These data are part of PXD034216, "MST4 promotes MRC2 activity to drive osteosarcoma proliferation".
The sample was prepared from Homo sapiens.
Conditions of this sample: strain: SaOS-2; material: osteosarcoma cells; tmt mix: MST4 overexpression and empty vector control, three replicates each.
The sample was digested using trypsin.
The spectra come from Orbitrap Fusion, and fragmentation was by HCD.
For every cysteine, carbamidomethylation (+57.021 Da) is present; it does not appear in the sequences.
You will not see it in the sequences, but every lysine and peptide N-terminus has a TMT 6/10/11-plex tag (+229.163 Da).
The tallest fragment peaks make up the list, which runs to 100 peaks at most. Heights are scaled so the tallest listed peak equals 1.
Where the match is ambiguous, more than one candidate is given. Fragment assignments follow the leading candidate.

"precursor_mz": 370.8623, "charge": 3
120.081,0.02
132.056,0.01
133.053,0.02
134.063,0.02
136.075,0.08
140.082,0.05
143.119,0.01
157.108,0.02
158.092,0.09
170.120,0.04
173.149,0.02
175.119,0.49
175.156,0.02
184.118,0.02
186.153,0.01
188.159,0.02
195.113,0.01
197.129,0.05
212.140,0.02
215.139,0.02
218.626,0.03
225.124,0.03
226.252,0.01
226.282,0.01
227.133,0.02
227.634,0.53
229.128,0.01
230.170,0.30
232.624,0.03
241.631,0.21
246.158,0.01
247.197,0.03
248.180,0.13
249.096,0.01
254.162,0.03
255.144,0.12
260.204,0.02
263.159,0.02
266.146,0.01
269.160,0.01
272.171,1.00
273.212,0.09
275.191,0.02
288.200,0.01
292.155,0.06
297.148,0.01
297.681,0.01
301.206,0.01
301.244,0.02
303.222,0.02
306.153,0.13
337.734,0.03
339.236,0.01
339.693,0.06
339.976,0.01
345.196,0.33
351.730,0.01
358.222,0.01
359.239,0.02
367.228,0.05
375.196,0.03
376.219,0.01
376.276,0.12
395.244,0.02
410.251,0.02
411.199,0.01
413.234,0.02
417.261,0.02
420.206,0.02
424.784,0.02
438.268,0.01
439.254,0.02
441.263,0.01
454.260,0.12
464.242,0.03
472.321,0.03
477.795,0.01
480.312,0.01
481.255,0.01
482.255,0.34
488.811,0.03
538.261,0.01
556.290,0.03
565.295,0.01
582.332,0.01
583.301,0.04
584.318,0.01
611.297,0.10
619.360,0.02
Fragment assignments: 175.119 [y1], 272.171 [y2], 345.196 [b1], 482.255 [b2], 241.631 [b2^2], 611.297 [b3], 306.153 [b3^2], 420.206 [b5^2], 157.108 [y1-H2O], 158.092 [y1-NH3], 254.162 [y2-H2O], 255.144 [y2-NH3], 464.242 [b2-H2O], 232.624 [b2-H2O^2], 297.148 [b3-H2O^2], 411.199 [b5-H2O^2], 454.260 [a2], 583.301 [a3], 230.170 [tag ion]
Top candidate: DHELDPR [strong, 85%]
Calculated mass: 1109.5668 Da; Error: -1.6 ppm; Bond coverage: 5 of 6; From protein: Hamartin (TSC1, Q92574); Species: Homo sapiens; Stretches of unproven order: L4-D5